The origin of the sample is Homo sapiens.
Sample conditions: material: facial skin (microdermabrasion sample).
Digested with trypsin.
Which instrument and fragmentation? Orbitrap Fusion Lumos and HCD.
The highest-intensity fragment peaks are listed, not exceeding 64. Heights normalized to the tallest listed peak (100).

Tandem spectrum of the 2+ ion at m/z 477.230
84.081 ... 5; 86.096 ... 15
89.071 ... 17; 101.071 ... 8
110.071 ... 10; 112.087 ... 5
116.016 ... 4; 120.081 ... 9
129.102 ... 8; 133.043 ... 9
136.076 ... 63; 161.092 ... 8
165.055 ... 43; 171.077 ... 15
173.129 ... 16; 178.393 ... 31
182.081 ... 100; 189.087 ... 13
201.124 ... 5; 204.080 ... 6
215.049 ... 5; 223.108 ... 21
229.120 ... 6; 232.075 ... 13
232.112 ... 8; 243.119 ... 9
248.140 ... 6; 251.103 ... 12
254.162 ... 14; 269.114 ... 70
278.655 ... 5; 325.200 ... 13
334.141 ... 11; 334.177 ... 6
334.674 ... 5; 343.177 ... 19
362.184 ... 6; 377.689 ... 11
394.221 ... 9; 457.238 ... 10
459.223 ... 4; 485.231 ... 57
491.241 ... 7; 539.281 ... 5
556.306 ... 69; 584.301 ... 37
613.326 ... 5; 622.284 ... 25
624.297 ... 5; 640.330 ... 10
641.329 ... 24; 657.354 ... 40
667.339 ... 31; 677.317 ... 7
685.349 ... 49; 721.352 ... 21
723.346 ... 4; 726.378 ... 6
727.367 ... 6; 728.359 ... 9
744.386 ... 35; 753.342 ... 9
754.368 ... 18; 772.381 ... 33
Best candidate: RPAC[+57.0215]VTSY
Match probability: 0.99
PTMs: carbamidomethylation on C4
Bond coverage: 6 of 7
Protein match: Keratin-associated protein 16-1 (KRTAP16-1, A8MUX0)
Residues: 435-442
Measured neutral mass: 952.445 Da
Cleavage: one end was not made by the enzyme
Residues the ladder does not order: R1-P2
Fragment annotation: 112.087 = immonium R-NH3; 133.043 = immonium C(cam); 136.076 = immonium Y; 161.092 = TS-CO internal; 171.077 = TS-H2O internal; 173.129 = VT-CO internal; 182.081 = y1; 189.087 = TS internal; 201.124 = VT internal; 204.080 = AC[+57.0215]-CO internal; 232.075 = AC[+57.0215] internal; 243.119 = b4++; 251.103 = y2-H2O; 254.162 = b2; 269.114 = y2; 325.200 = b3; 343.177 = b6++; 377.689 = b7-H2O++; 457.238 = a4; 485.231 = b4; 556.306 = a5; 584.301 = b5; 657.354 = a6; 667.339 = b6-H2O; 685.349 = b6; 744.386 = a7; 754.368 = b7-H2O; 772.381 = b7